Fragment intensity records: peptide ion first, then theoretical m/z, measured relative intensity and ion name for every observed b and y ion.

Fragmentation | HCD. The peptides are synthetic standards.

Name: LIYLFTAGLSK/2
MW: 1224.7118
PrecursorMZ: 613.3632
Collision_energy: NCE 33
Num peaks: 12
147.113 13 y1
227.175 66 b2
234.145 12 y2
347.229 4 y3
390.239 22 b3
404.250 18 y4
475.287 15 y5
576.335 23 y6
723.404 72 y7
836.488 34 y8
999.551 100 y9
1112.635 5 y10

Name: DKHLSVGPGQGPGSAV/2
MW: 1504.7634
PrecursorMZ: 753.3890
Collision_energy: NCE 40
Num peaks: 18
118.086 30 y1
189.123 42 y2
244.129 39 b2
276.155 17 y3
381.188 48 b3
430.230 100 y5
446.238 6 b9^2
487.251 58 y6
494.272 99 b4
538.778 8 b11^2
581.304 40 b5
680.373 60 b6
737.394 41 b7
769.384 13 y9
826.405 16 y10
891.468 12 b9
1019.527 29 b10
1076.548 34 b11

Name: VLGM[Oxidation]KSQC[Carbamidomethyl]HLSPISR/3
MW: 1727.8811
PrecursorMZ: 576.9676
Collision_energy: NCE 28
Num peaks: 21
175.119 5 y1
213.160 20 b2
270.181 5 b3
405.235 5 y7^2
417.217 4 b4
472.288 21 y4
485.250 10 y8^2
529.250 14 b9^2
549.280 2 y9^2
559.320 39 y5
585.792 10 b10^2
592.796 12 y10^2
629.308 12 b11^2
656.843 19 y11^2
672.404 21 y6
730.361 6 y12^2
758.872 100 y13^2
809.463 2 y7
815.414 13 y14^2
920.433 3 b8
1184.584 2 y10

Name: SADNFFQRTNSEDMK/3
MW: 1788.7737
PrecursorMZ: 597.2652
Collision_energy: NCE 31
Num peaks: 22
147.113 26 y1
159.076 46 b2
274.103 12 b3
278.153 58 y2
388.146 3 b4
393.180 7 y3
490.727 9 y8^2
535.215 5 b5
554.756 20 y9^2
609.255 7 y5
628.290 56 y10^2
701.825 36 y11^2
723.298 3 y6
758.846 40 y12^2
816.360 100 y13^2
822.341 4 b14^2
824.345 3 y7
851.878 11 y14^2
966.443 2 b8
980.447 3 y8
1108.505 2 y9
1255.574 2 y10

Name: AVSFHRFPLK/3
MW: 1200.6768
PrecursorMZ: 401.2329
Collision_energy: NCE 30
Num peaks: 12
147.113 52 y1
171.113 29 b2
258.145 11 b3
260.197 19 y2
357.250 13 y3
399.243 43 y6^2
472.777 19 y7^2
504.318 12 y4
516.293 100 y8^2
565.827 19 y9^2
660.419 15 y5
797.478 31 y6

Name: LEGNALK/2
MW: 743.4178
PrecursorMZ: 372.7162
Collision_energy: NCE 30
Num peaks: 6
147.113 61 y1
243.134 31 b2
260.197 28 y2
331.234 7 y3
502.298 89 y5
631.341 100 y6

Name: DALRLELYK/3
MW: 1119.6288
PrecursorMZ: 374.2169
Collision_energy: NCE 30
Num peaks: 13
147.113 94 y1
187.071 27 b2
212.134 2 y3^2
310.176 59 y2
333.197 2 y5^2
411.248 38 y6^2
423.260 23 y3
456.257 13 b4
467.790 100 y7^2
503.308 24 y8^2
552.303 8 y4
665.387 6 y5
698.383 7 b6

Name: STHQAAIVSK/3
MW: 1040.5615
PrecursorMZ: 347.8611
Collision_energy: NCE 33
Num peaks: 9
147.113 69 y1
234.145 100 y2
326.146 16 b3
333.213 38 y3
446.297 13 y4
454.204 28 b4
517.334 3 y5
525.242 27 b5
596.279 15 b6